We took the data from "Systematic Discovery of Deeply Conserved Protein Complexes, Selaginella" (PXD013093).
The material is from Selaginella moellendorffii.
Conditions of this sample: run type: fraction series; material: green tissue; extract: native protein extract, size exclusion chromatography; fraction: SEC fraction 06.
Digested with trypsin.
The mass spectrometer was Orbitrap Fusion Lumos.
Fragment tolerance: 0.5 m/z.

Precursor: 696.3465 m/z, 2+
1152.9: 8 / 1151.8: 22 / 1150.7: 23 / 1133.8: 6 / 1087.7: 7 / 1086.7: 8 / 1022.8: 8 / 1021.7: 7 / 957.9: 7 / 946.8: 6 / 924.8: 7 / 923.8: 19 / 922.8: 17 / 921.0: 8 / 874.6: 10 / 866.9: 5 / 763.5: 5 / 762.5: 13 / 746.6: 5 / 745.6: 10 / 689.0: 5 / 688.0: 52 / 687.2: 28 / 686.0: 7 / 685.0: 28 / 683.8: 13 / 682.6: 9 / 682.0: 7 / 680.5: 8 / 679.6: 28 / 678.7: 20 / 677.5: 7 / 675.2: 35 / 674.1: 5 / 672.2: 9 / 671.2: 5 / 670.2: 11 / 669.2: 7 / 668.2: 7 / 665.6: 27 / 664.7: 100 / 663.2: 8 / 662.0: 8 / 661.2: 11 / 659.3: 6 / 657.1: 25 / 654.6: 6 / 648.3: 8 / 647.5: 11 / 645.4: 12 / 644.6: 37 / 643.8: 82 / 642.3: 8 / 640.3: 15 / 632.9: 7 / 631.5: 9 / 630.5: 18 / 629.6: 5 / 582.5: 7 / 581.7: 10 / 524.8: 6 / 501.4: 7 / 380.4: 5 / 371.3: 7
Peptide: LKEM(+15.99)EDEAAALR
Confidence in the match: 99%
Modified residues: oxidation on M4
Molecular formula: C57H98N16O22S
Cleavages seen: 5 of 11
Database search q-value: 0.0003
Order not fixed by the main ion series: L1-K2, E7-R12
Labelled peaks: b3 at 371.3, y6 at 630.5, y6+i at 631.5, b5 at 647.5, y7 at 745.6, y7+i at 746.6, b6 at 762.5, b6+i at 763.5, y8 at 874.6, y9 at 1021.7, b10-H2O at 1086.7, y10 at 1150.7